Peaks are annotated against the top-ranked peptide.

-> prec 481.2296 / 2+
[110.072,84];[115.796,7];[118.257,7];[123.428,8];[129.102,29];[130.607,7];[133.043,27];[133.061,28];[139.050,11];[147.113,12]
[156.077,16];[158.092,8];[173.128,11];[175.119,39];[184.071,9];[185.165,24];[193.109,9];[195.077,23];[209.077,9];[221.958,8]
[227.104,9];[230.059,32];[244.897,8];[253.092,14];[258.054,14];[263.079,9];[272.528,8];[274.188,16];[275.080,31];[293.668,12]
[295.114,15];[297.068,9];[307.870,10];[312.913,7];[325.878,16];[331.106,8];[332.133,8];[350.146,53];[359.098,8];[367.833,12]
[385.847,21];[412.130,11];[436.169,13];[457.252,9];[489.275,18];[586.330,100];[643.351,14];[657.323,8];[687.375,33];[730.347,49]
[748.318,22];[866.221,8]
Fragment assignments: 586.33 (y5); 175.12 (y1); 687.38 (y6); 275.08 (b2); 133.04 (a1); 489.28 (y4); 274.19 (y2); 258.05 (b2-NH3); 293.67 (y5²⁺); 158.09 (y1-NH3); 359.10 (b3-NH3)
Top hit: C(cam)NTPSQVR
Est. probability: 0.99
Chemical formula: C37H64N14O14S | Precursor error: -0.1 ppm | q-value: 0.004 | Cleavage: one end was not made by the enzyme | Stretches of unproven order: C1-N2, S5-Q6

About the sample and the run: Species of origin: Arabidopsis thaliana. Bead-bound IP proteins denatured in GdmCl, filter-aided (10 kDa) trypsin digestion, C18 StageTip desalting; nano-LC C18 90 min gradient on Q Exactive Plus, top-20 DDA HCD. Conditions of this sample: genotype: FER-GFP transgenic; treatment: FER-GFP pull-down. Enzyme: trypsin. MS instrument: Q Exactive Plus | fragmentation: HCD.